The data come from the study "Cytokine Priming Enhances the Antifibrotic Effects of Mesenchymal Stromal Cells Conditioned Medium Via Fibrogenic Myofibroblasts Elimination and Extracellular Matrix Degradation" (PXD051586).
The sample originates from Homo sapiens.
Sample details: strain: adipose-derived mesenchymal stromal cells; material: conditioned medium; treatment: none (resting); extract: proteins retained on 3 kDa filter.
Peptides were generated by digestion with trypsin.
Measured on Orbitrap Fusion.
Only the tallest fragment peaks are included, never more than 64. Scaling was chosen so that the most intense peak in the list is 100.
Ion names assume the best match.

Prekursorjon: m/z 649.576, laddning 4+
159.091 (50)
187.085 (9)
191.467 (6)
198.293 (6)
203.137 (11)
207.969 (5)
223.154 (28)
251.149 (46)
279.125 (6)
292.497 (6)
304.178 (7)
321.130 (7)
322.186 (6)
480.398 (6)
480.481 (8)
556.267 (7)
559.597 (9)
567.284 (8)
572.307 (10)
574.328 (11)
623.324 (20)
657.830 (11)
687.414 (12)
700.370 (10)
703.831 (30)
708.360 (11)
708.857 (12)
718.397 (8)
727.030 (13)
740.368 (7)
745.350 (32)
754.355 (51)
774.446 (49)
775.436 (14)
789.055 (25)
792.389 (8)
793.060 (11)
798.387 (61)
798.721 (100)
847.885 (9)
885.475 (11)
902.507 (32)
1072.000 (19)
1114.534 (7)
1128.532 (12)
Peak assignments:
159.09: imm W
203.14: y2
223.15: a2
251.15: b2
304.18: b3-H2O
322.19: b3
574.33: y5
623.32: b11++
687.41: y6
703.83: b12++
745.35: b13-H2O++
754.36: b13++
774.45: y7
798.39: b20+++
798.72: b20+++ iso1
885.48: y8-NH3
902.51: y8
Suggested sequence: HLAC(cm)LPREPGLC(cm)TWQSLRSQIA
P(correct): 90%
Modifications: carboxymethylation on C4 and carboxymethylation on C12
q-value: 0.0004
Protein match: Metalloproteinase inhibitor 1 (TIMP1, P01033)
Species: Homo sapiens
Neutral mass: 2594.275 Da